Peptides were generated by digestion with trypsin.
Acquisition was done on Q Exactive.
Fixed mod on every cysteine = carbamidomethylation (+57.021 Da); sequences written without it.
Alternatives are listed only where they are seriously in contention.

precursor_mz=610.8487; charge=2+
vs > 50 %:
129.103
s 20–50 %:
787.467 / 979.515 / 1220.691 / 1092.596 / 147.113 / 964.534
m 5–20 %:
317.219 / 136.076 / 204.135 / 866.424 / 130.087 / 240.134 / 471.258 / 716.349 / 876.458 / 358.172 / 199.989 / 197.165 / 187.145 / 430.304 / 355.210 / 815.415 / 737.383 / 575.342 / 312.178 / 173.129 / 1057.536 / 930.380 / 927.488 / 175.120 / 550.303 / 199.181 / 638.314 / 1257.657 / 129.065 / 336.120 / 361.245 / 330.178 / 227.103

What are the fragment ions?
| m/z | ion |
|---|---|
| 147.113 | y1 +K |
| 638.314 | y5 |
| 737.383 | y6 +V |
| 866.424 | y7 +E |
| 979.515 | y8 +L |
| 1092.596 | y9 +I |
| 129.103 | y1-H2O |
| 130.087 | y1-NH3 |
| 1220.691 | prec |

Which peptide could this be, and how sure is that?
KILEVFNETK
Conf.: 99%
Other possibilities: none close

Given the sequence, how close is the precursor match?
Computed m/z 610.8479, giving +1.3 ppm error.

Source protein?
Tetratricopeptide repeat protein (FUT82_03820, A0AAE6M6Y5, Treponema phagedenis), residues 628 to 637; it is shared, with other genes numbering 1.

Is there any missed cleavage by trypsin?
Number missed: 1, directly after K1.

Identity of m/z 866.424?
At m/z 866.424 the ion is y7, which denotes the last 7 residues (EVFNETK), charge 1+.